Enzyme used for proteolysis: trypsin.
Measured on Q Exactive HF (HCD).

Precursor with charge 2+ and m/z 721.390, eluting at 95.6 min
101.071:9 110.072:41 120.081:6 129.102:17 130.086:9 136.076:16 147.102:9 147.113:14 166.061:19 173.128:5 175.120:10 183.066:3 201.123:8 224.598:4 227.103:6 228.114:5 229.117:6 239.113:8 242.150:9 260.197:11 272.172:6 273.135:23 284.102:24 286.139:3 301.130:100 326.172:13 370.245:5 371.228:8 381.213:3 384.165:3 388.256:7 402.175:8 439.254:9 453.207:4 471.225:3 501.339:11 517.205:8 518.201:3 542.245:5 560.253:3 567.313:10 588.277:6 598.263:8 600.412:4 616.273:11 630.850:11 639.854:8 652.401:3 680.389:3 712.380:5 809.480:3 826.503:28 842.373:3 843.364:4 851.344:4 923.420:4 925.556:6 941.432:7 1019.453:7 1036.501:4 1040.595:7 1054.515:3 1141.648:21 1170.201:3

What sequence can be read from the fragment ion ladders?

The 2+ precursor at m/z 721.390 corresponds to a neutral mass of 1440.765 Da.

For the y series, read from the C-terminus and start from water plus a proton (19.018):
y1 147.113: +128.095 = K
y2 260.197: +113.084 = L/I
y3 388.256: +128.059 = Q
y4 501.339: +113.083 = L/I
y5 600.412: +99.073 = V
y7 826.503: +226.091 = maybe E + P; order not shown
y9 1040.595: +214.092 = maybe D + V; order not shown
y10 1141.648: +101.053 = T
What remains between the final y ion and the whole peptide (MH+)? 300.12 = maybe H + Y, or N + W; order not shown

Start at 1.007 (a proton) and follow the b series from the N-terminus:
b2 301.130: +300.123 = maybe H + Y, or N + W; order not shown
b3 402.175: +101.045 = T
b4 517.205: +115.030 = D
b5 616.273: +99.068 = V
b7 842.373: +226.100 = maybe E + P; order not shown
b8 941.432: +99.059 = V
b9 1054.515: +113.083 = L/I
The whole peptide (MH+ - H2O) lies 369.25 above the last b ion, matching a gap of unknown composition

Reading, N- to C-terminus: {300.123}TDV{226.100}VLQLK (unresolved stretches are given as masses). Leu and Ile weigh the same, so both are written L.

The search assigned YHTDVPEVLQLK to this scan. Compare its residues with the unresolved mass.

The gap of 300.123 is YH, calculated 300.122.
The gap of 226.100 is PE, calculated 226.095.
The whole peptide comes to 1440.761 Da, against 1440.765 measured.

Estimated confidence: 99%
Ion assignments:
ion	m/z
y1	147.113
y2	260.197
y3	388.256
y4	501.339
y5	600.412
y7	826.503
y9	1040.595
y10	1141.648
y11^2+	639.854
b2	301.130
b3	402.175
b4	517.205
b5	616.273
b7	842.373
b8	941.432
b8^2+	471.225
b9	1054.515
y1-H2O	129.102
y1-NH3	130.086
y3-H2O	370.245
y3-NH3	371.228
y7-NH3	809.480
y11-H2O^2+	630.850
b3-H2O	384.165
b5-H2O	598.263
b8-H2O	923.420
b9-H2O	1036.501
a2	273.135
a5	588.277
precursor-H2O^2+	712.380
int EV-CO	201.123
int PE	227.103
int EV	229.117
int HT	239.113
int LQ	242.150
int VPE	326.172
int PEVL	439.254
int HTDV	453.207
int PEVLQ	567.313
imm Q	101.071
imm H	110.072
imm Y	136.076